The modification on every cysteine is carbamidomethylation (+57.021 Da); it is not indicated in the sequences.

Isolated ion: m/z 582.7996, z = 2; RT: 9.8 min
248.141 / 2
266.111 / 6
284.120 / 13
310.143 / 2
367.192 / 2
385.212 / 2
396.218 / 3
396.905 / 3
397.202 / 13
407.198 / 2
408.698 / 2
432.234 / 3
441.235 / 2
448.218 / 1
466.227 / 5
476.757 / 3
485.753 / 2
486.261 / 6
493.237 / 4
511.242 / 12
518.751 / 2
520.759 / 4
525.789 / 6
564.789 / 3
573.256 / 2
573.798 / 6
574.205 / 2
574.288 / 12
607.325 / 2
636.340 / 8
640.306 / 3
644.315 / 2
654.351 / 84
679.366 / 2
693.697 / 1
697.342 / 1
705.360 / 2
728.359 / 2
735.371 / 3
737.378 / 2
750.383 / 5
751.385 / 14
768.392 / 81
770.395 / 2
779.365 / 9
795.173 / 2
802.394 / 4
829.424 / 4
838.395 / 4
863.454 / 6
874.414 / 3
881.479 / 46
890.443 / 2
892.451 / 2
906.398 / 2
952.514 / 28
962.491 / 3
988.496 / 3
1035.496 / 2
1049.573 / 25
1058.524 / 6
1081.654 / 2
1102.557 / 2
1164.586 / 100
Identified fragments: 266.111 b3-H2O; 284.120 b3; 385.212 y3; 396.218 internal PALN; 397.202 b4; 407.198 internal PATH; 432.234 y8-H2O(2+); 441.235 y8(2+); 476.757 y9(2+); 486.261 y4; 493.237 b5-H2O; 511.242 b5; 573.798 prec-H2O(2+); 574.288 prec-NH3(2+); 636.340 y6-H2O; 654.351 y6; 750.383 y7-H2O; 768.392 y7; 863.454 y8-H2O; 881.479 y8; 952.514 y9; 1049.573 y10; 1164.586 prec
Interpretation: DPALNPATHTK (0.99)
Molecular formula: C50H81N15O17; Monoisotopic mass: 1163.5935 Da; Error: -7.6 ppm; Matched intensity: 79%; Bond coverage: 7 of 10; Protein match: Dipeptidyl-peptidase V (PDIGIT_LOCUS1775, A0A9W4U4N3); Position in protein: 228-238; Precursor neutral mass: 1163.585 Da; Stretches of unproven order: P6-A7, H9-K11

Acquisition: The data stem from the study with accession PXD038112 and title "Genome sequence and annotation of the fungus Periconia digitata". Species: Periconia digitata. The proteins underwent trypsin digestion. Acquired on timsTOF Pro.